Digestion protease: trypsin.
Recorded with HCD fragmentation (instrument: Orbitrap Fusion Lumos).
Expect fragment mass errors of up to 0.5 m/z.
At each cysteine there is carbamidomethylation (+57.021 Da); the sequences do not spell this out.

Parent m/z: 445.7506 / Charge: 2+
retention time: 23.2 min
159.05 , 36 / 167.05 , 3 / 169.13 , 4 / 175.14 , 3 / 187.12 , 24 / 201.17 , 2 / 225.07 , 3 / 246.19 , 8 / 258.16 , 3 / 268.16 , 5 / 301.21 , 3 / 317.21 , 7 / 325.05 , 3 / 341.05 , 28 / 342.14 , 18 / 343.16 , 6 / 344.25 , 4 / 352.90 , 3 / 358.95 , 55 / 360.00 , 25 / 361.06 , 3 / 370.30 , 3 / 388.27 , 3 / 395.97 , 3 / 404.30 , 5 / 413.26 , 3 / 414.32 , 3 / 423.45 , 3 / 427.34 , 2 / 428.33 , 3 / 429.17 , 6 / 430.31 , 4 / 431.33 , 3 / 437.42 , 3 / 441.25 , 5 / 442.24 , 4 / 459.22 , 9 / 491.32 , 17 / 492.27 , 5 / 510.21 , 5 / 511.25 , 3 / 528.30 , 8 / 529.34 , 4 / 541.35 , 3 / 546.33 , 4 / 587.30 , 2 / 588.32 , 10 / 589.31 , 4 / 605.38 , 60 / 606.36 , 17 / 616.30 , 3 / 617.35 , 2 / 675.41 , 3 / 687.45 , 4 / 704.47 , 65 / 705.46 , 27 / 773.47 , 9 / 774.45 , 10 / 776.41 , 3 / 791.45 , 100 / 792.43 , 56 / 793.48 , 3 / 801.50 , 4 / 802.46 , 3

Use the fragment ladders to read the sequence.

The precursor ion (m/z 445.7506, charge 2+) has a neutral mass of 889.487 Da.

The y series goes from the C-terminus, and its starting value is water plus a proton (19.018):
y2 246.19: +227.17 = maybe A + R, or K/Q + V, or L/I + N; order not shown
y3 317.21: +71.02 = A
y4 404.30: +87.09 = S
y5 491.32: +87.02 = S
y6 605.38: +114.06 = N
y7 704.47: +99.09 = V
y8 791.45: +86.98 = S
Subtracting the last y ion from MH+: 99.04 = V

These steps get as far as VSVNSSA(227.17 Da), leaving the gaps open.

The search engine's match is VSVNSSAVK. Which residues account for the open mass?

227.17 = VK (calculated 227.163)
Total: 889.487 Da calculated, 889.487 Da from the precursor.

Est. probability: 0.99
Marked peaks:
ion	m/z
a2	159.05
b2-H2O	169.13
b2	187.12
y2	246.19
a3	258.16
b3-H2O	268.16
y3	317.21
y4	404.30
y5	491.32
y5 13C	492.27
a6	546.33
y6-H2O	587.30
y6-NH3	588.32
y6-NH3 13C	589.31
y6	605.38
y6 13C	606.36
y7	704.47
y7 13C	705.46
y8-H2O	773.47
y8-NH3	774.45
y8	791.45
y8 13C	792.43